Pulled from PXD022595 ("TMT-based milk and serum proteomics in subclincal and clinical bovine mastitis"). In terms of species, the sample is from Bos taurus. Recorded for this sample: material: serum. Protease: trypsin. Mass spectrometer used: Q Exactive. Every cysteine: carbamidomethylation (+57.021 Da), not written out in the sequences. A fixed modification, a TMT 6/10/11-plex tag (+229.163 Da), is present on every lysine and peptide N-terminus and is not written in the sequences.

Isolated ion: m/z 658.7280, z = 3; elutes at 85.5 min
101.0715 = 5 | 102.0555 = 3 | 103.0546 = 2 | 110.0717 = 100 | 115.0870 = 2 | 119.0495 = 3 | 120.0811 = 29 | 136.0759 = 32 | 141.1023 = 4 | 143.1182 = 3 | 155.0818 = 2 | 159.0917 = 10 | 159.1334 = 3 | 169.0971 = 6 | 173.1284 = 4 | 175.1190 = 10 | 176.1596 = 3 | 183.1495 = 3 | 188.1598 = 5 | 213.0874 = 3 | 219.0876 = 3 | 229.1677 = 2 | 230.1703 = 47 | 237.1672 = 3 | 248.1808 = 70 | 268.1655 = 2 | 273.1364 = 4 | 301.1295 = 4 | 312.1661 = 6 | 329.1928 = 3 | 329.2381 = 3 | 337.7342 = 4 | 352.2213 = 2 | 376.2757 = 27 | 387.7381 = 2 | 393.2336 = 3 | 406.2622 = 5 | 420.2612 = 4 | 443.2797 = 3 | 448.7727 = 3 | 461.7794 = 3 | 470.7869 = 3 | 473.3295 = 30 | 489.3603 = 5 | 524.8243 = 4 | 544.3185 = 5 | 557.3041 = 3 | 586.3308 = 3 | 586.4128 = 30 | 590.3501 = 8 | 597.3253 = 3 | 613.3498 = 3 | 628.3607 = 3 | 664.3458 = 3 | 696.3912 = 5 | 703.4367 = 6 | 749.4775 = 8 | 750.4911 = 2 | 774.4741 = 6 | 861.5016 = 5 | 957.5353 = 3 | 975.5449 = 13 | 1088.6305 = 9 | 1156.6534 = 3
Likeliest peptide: VNFLASNLHYPLK
Conf.: 90%
Formula: C88[13C]8H150N20[15N]2O22
Protein's organism: Bos taurus
Stretches of unproven order: none
Ions assigned:
ion	m/z
immonium H	110.0717
immonium F	120.0811
immonium Y	136.0759
intact tag	230.1703
internal-HY-CO	273.1364
internal-HY	301.1295
b1	329.2381
y1	376.2757
b2	443.2797
y2	489.3603
y3	586.4128
b3	590.3501
b9^2	613.3498
b4	703.4367
y4	749.4775
b5	774.4741
b6	861.5016
b7-H2O	957.5353
b7	975.5449
b8	1088.6305